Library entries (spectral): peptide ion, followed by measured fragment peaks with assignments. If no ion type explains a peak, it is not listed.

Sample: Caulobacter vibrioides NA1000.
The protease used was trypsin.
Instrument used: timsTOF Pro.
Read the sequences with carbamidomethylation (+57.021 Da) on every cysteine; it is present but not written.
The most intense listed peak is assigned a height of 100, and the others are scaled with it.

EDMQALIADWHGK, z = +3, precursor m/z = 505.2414
- 713.336	100 [y6+]
- 826.425	47 [y7+]
- 341.188	35 [y3+]
- 527.275	32 [y4+]
- 642.297	27 [y5+]
- 575.212	22 [b5+]
- 375.131	18 [internal DMQ]
- 486.165	18 [b4-H2O+]
- 624.297	17 [y5-H2O+]
- 561.281	15 [y10-NH3++]
- 358.109	15 [b3-H2O+]
- 376.117	12 [b3+]
- 510.212	12 [internal ADWH]
- 671.278	10 [b6-NH3+]
- 557.199	9 [b5-H2O+]
- 404.704	7 [y7-H2O++]
- 413.718	5 [y7++]
- 439.174	5 [internal DWH]
- 558.185	5 [b5-NH3+]
- 992.532	4 [y9-H2O+]
- 695.339	4 [y6-H2O+]
Match confidence: 0.99

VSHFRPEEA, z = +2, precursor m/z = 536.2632
- 885.423	100 [y7+]
- 1071.522	98 [p+]
- 748.363	63 [y6+]
- 972.455	61 [y8+]
- 527.755	17 [p-NH3++]
- 954.439	12 [y8-H2O+]
- 445.192	11 [y4+]
- 527.261	9 [p-H2O++]
- 491.742	6 [b8++]
- 601.300	6 [y5+]
- 304.179	5 [internal FR]
- 306.158	4 [b3-H2O+]
- 372.165	4 [internal SHF]
- 627.344	3 [b5+]
- 434.210	3 [y7-H2O++]
- 471.226	3 [b4+]
- 584.265	3 [y5-NH3+]
- 599.347	2 [a5+]
Match confidence: 0.99

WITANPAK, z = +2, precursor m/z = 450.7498
- 601.331	100 [y6+]
- 315.201	43 [y3+]
- 714.416	37 [y7+]
- 500.282	25 [y5+]
- 272.175	21 [a2+]
- 429.247	19 [y4+]
- 569.274	12 [b5-NH3+]
- 412.218	9 [y4-NH3+]
- 384.190	5 [internal TANP]
- 400.221	5 [internal ITAN]
- 200.140	5 [y2-H2O+]
- 300.168	5 [b2+]
- 283.141	3 [internal ANP]
- 472.254	3 [b4+]
Match confidence: 0.99